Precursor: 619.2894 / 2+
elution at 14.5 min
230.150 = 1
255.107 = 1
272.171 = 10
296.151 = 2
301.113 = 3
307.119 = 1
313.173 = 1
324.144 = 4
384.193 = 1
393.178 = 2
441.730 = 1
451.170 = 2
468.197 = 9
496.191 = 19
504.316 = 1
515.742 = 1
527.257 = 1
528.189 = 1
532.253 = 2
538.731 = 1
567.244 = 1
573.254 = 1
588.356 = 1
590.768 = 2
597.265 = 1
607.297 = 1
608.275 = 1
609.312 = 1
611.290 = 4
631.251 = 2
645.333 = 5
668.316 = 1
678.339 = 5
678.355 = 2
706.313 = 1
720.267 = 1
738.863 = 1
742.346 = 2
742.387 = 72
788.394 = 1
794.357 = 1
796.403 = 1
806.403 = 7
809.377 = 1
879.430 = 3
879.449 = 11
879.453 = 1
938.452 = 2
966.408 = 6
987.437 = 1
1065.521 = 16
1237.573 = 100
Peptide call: GDWHPLMEPR
Certainty: confident
Formula: C55H80N16O15S
Precursor mass error: -5.4 ppm
Share of listed intensity explained: 79%
Backbone bonds with an ion: 6 of 9
Protein: UvrABC system protein A (Amuc_2176, B2UPV5)
Taxon: Akkermansia muciniphila
Precursor neutral mass: 1236.564 Da
Residues the ladder does not order: G1-D2, M7-E8, P9-R10
Peak identities: 1237.57 [p], 742.39 [y6], 496.19 [b4], 1065.52 [y8], 879.45 [y7], 272.17 [y2], 468.20 [a4], 966.41 [b8], 645.33 [y5], 324.14 [int WH], 296.15 [int WH-CO], 532.25 [y4]

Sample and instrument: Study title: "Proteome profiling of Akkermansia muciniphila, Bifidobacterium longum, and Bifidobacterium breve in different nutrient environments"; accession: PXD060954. Sample from Akkermansia muciniphila ATCC BAA-835. The sample: strain: ATCC BAA-835; treatment: monoculture; medium: BHI base medium; material: cell pellet; time: 24 h. The peptides result from digestion with trypsin. These spectra were measured on timsTOF Pro.